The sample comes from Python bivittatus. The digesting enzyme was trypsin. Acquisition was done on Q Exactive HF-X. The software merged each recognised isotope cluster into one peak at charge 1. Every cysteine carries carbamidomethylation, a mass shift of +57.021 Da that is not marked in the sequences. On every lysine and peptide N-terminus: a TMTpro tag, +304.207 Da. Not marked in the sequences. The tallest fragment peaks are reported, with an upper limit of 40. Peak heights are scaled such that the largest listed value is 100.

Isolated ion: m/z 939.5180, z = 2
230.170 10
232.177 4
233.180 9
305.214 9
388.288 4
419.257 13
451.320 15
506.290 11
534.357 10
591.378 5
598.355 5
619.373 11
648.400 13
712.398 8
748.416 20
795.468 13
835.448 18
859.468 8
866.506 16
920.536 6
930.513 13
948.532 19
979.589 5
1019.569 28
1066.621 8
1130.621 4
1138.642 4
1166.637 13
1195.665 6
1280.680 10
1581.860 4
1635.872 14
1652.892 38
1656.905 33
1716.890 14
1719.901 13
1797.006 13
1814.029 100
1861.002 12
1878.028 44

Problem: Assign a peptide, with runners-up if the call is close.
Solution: NSLESLAFNM(ox)K 99%

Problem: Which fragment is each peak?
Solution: 451.320 -> y1+ +K | 598.355 -> y2+ +M(ox) | 712.398 -> y3+ +N | 859.468 -> y4+ +F | 1130.621 -> y7+ +SLA | 419.257 -> b1+ +N | 506.290 -> b2+ +S | 619.373 -> b3+ +L | 748.416 -> b4+ +E | 835.448 -> b5+ +S | 948.532 -> b6+ +L | 1019.569 -> b7+ +A | 1166.637 -> b8+ +F | 1280.680 -> b9+ +N | 534.357 -> y2-CH4SO+ | 648.400 -> y3-CH4SO+ | 795.468 -> y4-CH4SO+ | 866.506 -> y5-CH4SO+ | 979.589 -> y6-CH4SO+ | 1066.621 -> y7-CH4SO+ | 1195.665 -> y8-CH4SO+ | 591.378 -> a3+ | 920.536 -> a6+ | 1138.642 -> a8+ | 1878.028 -> precursor+ | 305.214 -> intact tag

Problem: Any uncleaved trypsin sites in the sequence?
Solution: No missed sites.